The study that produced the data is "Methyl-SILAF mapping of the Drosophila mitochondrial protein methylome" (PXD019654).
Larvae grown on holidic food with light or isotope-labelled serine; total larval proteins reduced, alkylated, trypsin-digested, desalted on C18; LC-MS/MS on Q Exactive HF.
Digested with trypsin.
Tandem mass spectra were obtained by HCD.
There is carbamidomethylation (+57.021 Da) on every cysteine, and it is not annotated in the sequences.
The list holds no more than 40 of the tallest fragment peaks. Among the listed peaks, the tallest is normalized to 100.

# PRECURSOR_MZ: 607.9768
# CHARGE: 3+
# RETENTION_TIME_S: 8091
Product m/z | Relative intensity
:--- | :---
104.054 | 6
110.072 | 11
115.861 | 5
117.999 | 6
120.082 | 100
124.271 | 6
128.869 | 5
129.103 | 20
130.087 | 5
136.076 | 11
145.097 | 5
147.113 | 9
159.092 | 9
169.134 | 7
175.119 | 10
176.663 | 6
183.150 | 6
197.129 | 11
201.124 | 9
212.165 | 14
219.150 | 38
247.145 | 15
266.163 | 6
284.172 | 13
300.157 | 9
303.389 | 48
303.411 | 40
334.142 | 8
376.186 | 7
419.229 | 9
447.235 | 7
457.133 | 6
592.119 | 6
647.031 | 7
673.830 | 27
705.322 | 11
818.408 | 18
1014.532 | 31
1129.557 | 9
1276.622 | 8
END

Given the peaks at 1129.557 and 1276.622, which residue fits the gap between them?
The gap amounts to 147.065; the matching residue is phenylalanine (F) at residue mass 147.068.

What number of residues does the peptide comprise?
Residue count: 15.

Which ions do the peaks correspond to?
| m/z | ion |
|---|---|
| 147.11 | y1 +K |
| 284.17 | y2 +H |
| 447.24 | y3 +Y |
| 705.32 | y5 +EE |
| 818.41 | y6 +I |
| 1014.53 | y8 +PV |
| 1129.56 | y9 +D |
| 1276.62 | y10 +F |
| 247.15 | b2 +VF |
| 129.10 | y1-H2O |
| 130.09 | y1-NH3 |
| 266.16 | y2-H2O |
| 219.15 | a2 |
| 169.13 | internal-PV-CO |
| 197.13 | internal-PV |
| 300.16 | internal-ADL |
| 334.14 | internal-FAD |
| 376.19 | internal-DLF |
| 110.07 | imm H |
| 120.08 | imm F |
| 136.08 | imm Y |

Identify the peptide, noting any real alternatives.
{"VFADLFDPVIEEYHK": "near certain"}

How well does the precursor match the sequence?
Against the calculated m/z of 607.9734, the error is +5.5 ppm.